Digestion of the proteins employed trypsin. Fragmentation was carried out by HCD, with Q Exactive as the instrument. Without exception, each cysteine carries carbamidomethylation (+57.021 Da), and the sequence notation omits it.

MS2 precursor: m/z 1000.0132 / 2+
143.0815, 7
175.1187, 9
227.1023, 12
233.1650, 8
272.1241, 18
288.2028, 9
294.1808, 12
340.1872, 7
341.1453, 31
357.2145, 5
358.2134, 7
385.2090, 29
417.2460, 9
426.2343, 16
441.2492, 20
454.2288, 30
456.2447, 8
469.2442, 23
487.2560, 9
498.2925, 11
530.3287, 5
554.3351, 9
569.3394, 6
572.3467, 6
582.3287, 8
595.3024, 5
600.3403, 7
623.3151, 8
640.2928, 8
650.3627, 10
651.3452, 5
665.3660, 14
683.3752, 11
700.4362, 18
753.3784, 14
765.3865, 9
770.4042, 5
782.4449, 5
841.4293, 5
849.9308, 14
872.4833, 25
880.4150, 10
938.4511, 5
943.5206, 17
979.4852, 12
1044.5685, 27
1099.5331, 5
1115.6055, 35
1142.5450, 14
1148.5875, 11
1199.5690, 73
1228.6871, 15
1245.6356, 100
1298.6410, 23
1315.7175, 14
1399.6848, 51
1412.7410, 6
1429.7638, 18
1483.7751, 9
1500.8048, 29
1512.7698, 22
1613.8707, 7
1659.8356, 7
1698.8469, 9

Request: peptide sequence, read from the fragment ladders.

The precursor m/z of 1000.0132 at charge 2+ translates to a neutral mass of 1998.012 Da.

Here is the y series, read from the C-terminus and starting from water plus a proton (19.018):
y1 175.1187: +156.1009 = R
y 650.3627: +475.2440 = a gap, not read here
y 765.3865: +115.0238 = D
y 880.4150: +115.0285 = D
y 979.4852: +99.0702 = V
y 1142.5450: +163.0598 = Y
y 1199.5690: +57.0240 = G
y 1298.6410: +99.0720 = V
y 1399.6848: +101.0438 = T
y 1512.7698: +113.0850 = L/I
y 1659.8356: +147.0658 = F
The last y ion falls 339.18 short of MH+, which corresponds to a gap, not read here

Beginning at a proton (1.007), read the b ions from the N-terminus:
b2 227.1023: +226.0950 = a mass that would fit E + P
b3 340.1872: +113.0849 = L/I
b4 487.2560: +147.0688 = F
b5 600.3403: +113.0843 = L/I

These singly charged ions give only part of the sequence: [226.0950 Da]LFLTVGYVDD[475.2440 Da]R. L = Leu or Ile.

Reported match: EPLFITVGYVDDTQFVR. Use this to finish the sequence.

226.0950 = EP (calculated 226.095)
475.2440 = TQFV (calculated 475.243)
The whole peptide comes to 1998.010 Da, against 1998.012 measured.

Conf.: high
What each peak is:
175.1187,y1
650.3627,y5
765.3865,y6
880.4150,y7
979.4852,y8
1142.5450,y9
1199.5690,y10
1298.6410,y11
1399.6848,y12
1512.7698,y13
1659.8356,y14
227.1023,b2
340.1872,b3
487.2560,b4
600.3403,b5
469.2442,b4-18
582.3287,b5-18
683.3752,b6-18
782.4449,b7-18
572.3467,a5
358.2134,int(PLF)